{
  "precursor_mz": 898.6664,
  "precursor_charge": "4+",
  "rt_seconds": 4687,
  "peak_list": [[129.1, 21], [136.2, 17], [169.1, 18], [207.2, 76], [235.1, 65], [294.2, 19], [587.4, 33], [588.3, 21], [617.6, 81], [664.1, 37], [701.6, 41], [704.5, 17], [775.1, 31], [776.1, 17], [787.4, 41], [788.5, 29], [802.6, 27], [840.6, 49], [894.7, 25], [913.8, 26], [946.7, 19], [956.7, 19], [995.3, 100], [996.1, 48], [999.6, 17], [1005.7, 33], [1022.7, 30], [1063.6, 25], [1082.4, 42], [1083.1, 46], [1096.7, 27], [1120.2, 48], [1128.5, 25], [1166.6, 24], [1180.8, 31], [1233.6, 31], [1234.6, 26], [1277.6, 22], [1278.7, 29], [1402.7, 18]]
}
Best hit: SFLDDFESKYSFHPVEDFPAPEEYKHFQR, confident, 99%
Modifications: none | Calculated monoisotopic mass: 3590.6419 Da | Explained intensity: 68% | Cleavages seen: 12 of 28 | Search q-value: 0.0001
Peak identities: 587.4 y4, 294.2 y4²⁺, 1233.6 y9, 617.6 y9²⁺, 701.6 y11²⁺, 775.1 y12²⁺, 946.7 y15²⁺, 995.3 y16²⁺, 664.1 y16³⁺, 1063.6 y17²⁺, 1180.8 y19²⁺, 913.8 y22³⁺, 1005.7 y24³⁺, 1082.4 y26³⁺, 1120.2 y27³⁺, 235.1 b2, 802.6 b13²⁺, 1022.7 b17²⁺, 207.2 a2, 787.4 b20³⁺ or y19³⁺, 956.7 y23³⁺ or b16-NH3²⁺, 1128.5 y18-H2O²⁺ or y18-NH3²⁺, 136.2 immonium Y, 1234.6 y9+i

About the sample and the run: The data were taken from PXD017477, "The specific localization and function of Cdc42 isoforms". Sample: Homo sapiens. Experimental condition: strain: HEK; material: cell lysate; extract: GFP-Trap immunoprecipitation, on-bead trypsin/LysC digest; time: 2 days after transfection. The digestion used trypsin. Data were collected with HCD fragmentation on Orbitrap Fusion. Fragments were measured at unit resolution, so match them within 0.5 m/z.